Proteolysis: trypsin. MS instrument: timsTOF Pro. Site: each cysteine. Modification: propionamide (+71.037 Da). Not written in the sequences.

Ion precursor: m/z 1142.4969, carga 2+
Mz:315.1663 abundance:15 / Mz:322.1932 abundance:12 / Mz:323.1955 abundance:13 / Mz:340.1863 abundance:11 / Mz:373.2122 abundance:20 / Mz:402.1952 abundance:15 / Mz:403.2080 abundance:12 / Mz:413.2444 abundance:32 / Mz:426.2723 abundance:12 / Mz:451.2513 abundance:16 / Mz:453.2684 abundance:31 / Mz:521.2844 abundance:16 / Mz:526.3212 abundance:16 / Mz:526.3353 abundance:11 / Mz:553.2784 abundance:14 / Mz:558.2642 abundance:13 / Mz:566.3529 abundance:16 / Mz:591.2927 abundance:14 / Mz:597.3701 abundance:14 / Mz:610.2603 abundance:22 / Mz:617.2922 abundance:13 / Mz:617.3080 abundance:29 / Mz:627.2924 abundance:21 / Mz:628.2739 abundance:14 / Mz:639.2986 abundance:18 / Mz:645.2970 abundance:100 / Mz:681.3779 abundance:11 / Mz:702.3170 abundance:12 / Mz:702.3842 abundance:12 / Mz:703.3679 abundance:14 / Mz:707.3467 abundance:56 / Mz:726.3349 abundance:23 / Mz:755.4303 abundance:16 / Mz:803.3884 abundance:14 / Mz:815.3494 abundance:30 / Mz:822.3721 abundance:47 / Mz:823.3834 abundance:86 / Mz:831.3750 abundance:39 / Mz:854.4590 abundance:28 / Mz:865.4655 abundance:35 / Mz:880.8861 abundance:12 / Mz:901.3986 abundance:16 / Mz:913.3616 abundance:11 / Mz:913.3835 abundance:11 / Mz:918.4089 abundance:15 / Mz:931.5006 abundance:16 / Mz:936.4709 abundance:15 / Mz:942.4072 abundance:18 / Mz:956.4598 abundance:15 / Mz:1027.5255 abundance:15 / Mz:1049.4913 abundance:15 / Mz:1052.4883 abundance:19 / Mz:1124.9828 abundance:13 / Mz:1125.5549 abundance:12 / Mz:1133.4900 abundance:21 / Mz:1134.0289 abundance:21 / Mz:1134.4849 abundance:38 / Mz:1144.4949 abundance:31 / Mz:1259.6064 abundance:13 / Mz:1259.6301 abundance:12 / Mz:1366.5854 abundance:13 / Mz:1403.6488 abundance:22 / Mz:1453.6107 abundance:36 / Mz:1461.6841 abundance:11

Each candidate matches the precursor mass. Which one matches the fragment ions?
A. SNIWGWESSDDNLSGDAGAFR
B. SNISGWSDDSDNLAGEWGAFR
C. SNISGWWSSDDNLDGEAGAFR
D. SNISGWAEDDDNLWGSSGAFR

C fits best.

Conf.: 99%
Annotated peaks:
b_3: 315.1663
b_4: 402.1952
y_5: 521.2844
b_6-H2O: 627.2924
b_6-NH3: 628.2739
b_6: 645.2970
y_7: 707.3467
y_8: 822.3721
b_7: 831.3750
y_16++: 913.3835
b_8: 918.4089
y_10: 1049.4913
precursor-H2O++: 1133.4900
y_13: 1366.5854
y_14: 1453.6107